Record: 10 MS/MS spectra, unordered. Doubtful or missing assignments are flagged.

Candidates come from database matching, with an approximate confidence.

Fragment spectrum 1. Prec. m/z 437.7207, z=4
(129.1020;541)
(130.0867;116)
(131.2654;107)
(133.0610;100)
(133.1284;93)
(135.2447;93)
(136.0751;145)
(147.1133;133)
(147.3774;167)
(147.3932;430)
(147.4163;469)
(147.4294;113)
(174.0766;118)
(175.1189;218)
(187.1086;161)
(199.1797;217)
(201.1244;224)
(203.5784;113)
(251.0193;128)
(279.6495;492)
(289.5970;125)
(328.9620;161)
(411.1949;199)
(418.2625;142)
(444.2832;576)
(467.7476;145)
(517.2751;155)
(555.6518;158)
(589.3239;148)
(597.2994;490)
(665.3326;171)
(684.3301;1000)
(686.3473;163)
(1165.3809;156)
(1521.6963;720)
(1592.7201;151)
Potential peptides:
1) LIDDNKDLHSSTYAR: strong, 90%
Peak annotations: 136.0751 immonium Y, 175.1189 y1, 199.1797 a2, 411.1949 y7^2, 467.7476 y8^2, 597.2994 y5, 684.3301 y6, 1521.6963 y13

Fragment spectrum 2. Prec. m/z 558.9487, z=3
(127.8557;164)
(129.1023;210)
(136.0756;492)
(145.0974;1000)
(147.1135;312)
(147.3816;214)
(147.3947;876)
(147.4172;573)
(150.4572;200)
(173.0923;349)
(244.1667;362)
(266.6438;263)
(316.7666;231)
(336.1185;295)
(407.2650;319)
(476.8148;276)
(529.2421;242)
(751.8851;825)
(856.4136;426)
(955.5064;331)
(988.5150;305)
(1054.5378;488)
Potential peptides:
1) TADGYIVVEGKHEEK: moderate, 80%
Peak annotations: 129.1023 y1-H2O, 136.0756 immonium Y, 145.0974 a2, 147.1135 y1, 173.0923 b2, 336.1185 internal-DGY, 751.8851 y13^2, 856.4136 y7, 1054.5378 y9

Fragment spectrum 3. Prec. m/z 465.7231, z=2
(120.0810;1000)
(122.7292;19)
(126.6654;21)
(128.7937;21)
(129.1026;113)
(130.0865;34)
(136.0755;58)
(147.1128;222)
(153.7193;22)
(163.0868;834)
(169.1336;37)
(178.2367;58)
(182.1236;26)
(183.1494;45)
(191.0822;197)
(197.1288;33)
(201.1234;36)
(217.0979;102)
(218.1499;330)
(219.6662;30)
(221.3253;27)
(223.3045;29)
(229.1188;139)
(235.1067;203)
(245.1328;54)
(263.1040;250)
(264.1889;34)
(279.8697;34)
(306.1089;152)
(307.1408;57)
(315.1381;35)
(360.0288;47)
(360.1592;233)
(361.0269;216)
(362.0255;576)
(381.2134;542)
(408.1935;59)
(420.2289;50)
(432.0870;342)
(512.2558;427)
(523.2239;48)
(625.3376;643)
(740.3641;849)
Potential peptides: unidentified

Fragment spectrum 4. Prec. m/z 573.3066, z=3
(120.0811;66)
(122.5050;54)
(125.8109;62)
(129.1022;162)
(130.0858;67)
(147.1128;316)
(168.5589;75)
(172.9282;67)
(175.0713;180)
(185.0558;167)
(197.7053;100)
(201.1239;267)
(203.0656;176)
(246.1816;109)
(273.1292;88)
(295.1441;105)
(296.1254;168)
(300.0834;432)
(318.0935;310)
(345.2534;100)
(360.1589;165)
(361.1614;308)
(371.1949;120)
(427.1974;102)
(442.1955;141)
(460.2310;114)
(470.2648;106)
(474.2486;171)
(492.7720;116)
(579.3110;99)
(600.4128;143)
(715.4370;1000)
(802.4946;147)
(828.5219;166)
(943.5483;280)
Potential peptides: no confident match

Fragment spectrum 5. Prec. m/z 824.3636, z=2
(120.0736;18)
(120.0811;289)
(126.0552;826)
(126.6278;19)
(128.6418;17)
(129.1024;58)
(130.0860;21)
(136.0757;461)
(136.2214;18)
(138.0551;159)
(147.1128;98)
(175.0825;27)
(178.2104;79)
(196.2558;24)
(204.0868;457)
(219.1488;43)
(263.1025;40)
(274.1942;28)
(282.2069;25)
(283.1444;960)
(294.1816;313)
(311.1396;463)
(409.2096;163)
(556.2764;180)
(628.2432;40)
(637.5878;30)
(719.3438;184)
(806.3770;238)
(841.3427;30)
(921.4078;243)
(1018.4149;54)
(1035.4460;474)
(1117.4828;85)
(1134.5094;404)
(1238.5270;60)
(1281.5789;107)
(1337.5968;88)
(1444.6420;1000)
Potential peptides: no peptide assigned

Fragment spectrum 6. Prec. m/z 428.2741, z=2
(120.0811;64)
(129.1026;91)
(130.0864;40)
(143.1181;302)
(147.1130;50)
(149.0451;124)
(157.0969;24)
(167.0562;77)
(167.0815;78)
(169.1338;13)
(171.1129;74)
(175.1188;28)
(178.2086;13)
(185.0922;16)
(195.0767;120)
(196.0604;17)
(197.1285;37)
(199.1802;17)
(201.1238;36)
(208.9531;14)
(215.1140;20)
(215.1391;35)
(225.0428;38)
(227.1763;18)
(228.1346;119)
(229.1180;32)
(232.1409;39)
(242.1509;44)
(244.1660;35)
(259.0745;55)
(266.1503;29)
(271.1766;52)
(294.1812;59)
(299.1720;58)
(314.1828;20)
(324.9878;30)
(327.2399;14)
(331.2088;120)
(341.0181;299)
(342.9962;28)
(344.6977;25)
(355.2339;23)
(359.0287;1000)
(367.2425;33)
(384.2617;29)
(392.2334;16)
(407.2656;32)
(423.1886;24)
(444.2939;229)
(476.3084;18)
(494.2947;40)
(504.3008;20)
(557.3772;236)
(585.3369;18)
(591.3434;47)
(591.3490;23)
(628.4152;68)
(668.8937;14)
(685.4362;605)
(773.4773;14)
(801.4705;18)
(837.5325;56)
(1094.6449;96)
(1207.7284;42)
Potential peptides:
1) GLGALLVGR: very strong, 98%
Peak annotations: 143.1181 a2, 171.1129 b2, 175.1188 y1, 215.1140 y2-NH3, 228.1346 b3, 232.1409 y2, 242.1509 internal-LGA, 271.1766 a4, 299.1720 b4, 314.1828 y3-NH3, 331.2088 y3, 355.2339 internal-LGAL, 444.2939 y4, 557.3772 y5, 628.4152 y6, 685.4362 y7

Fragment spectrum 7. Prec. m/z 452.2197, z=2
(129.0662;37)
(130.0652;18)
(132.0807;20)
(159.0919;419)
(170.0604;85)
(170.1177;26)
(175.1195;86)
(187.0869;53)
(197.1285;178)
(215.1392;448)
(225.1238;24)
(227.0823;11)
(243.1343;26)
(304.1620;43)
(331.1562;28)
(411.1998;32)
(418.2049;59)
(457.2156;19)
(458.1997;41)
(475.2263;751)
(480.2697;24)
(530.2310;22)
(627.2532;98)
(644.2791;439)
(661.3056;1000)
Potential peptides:
1) EIWGNER: strong, 95%
Peak annotations: 159.0919 immonium W, 175.1195 y1, 215.1392 a2, 225.1238 b2-H2O, 243.1343 b2, 304.1620 y2, 331.1562 y5^2, 411.1998 b3-H2O, 418.2049 y3, 457.2156 y4-H2O, 458.1997 y4-NH3, 475.2263 y4, 644.2791 y5-NH3, 661.3056 y5

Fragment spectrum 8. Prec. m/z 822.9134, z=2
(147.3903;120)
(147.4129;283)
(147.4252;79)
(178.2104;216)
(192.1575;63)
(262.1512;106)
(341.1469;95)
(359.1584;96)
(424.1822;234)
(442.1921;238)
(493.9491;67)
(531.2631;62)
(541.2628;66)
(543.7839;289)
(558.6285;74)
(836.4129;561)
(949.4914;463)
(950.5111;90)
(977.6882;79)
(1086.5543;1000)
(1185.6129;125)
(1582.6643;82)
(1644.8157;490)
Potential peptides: not identified

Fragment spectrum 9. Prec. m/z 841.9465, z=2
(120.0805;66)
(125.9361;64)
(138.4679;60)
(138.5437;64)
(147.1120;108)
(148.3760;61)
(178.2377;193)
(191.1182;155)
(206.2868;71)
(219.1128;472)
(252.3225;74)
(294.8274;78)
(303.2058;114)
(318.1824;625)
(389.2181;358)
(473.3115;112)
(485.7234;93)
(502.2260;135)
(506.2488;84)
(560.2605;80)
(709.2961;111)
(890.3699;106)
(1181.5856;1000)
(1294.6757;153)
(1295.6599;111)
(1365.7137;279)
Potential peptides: unidentified

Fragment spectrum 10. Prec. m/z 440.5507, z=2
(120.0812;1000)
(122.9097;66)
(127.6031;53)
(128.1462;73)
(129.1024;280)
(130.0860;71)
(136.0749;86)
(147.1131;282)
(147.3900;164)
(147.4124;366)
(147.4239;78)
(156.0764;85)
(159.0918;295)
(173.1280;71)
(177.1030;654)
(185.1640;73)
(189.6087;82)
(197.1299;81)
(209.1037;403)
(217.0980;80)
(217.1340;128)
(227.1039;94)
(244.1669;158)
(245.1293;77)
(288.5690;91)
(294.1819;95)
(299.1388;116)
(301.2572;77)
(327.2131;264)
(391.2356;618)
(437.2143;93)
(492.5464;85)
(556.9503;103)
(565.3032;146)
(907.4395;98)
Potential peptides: unidentified

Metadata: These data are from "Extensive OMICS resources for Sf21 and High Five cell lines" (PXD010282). The study's record names Spodoptera frugiperda and Trichoplusia ni. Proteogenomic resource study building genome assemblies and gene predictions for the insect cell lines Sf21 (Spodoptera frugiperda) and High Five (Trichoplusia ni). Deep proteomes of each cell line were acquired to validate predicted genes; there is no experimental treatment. Protein digestion was performed with trypsin. The software merged each recognised isotope cluster into one peak at charge 1.